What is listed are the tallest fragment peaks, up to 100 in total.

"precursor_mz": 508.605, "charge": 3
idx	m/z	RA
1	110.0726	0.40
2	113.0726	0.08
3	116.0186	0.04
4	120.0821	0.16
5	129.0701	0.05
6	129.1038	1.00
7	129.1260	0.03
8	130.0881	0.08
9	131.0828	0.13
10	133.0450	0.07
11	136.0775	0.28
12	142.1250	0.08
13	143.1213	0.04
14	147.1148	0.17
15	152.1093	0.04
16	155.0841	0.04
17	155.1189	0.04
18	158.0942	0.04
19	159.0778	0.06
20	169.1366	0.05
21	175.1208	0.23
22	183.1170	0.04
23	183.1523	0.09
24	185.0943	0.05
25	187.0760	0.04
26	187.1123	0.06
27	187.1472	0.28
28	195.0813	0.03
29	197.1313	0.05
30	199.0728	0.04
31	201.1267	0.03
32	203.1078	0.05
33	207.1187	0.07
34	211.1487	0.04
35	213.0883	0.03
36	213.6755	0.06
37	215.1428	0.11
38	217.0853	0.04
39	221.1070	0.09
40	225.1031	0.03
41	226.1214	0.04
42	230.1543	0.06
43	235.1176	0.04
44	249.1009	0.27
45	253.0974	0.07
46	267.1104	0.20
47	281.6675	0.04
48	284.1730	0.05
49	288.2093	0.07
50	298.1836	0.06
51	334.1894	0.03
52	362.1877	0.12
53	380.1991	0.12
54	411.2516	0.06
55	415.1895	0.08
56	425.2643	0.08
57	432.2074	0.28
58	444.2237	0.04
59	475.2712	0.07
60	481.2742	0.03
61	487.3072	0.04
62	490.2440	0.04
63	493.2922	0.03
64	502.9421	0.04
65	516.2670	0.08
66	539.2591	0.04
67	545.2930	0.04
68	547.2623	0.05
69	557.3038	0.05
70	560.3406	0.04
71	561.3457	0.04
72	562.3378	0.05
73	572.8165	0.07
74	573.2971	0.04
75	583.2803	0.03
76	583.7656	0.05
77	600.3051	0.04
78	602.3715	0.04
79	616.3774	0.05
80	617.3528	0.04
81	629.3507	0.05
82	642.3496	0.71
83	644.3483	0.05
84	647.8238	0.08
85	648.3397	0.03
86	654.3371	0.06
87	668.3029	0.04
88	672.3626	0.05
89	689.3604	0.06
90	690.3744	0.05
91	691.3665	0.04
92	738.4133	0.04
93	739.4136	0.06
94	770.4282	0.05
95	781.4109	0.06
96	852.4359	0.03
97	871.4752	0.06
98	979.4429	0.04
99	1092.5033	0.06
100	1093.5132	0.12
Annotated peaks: {"y1": 175.1208, "y3": 432.2074, "y4": 545.2930, "y5": 642.3496, "y6": 770.4282, "y7": 871.4752, "y8 2+": 516.2670, "y9 2+": 572.8165, "y10 2+": 629.3507, "b2": 267.1104, "b3": 380.1991, "b4": 493.2922, "y1-NH3": 158.0942, "y11-NH3 2+": 689.3604, "b2-H2O": 249.1009, "b3-H2O": 362.1877, "b4-H2O": 475.2712, "H immonium": 110.0726, "C(cam) immonium": 133.0450}
What it could be:
1. EHILC[Carbamidomethyl]TKPLPC[Carbamidomethyl]R (99%)
Modified residues: carbamidomethylation on C5 and carbamidomethylation on C11; Formula: C65H110N20O18S2; Theoretical neutral mass: 1522.7748 Da; Backbone bonds with an ion: 9 of 11; Protein match: Nuclear pore complex protein Nup88 (NUP88, Q99567); Organism: Homo sapiens; Termini: one end was not made by the enzyme; Residues the ladder does not order: E1-H2, P10-C11

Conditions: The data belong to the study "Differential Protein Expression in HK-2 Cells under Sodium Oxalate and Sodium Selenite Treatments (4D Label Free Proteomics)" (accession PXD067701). Source organism: Homo sapiens. Urea lysis, FASP trypsin digestion; nanoLC (EASY nLC 1200, 30 cm C18, 150 min gradient) on Q Exactive HF-X, data-dependent acquisition, HCD top 60. Conditions of this sample: strain: HK-2; material: cells; treatment: sodium oxalate. The protease used was trypsin. Method used for fragmentation: HCD.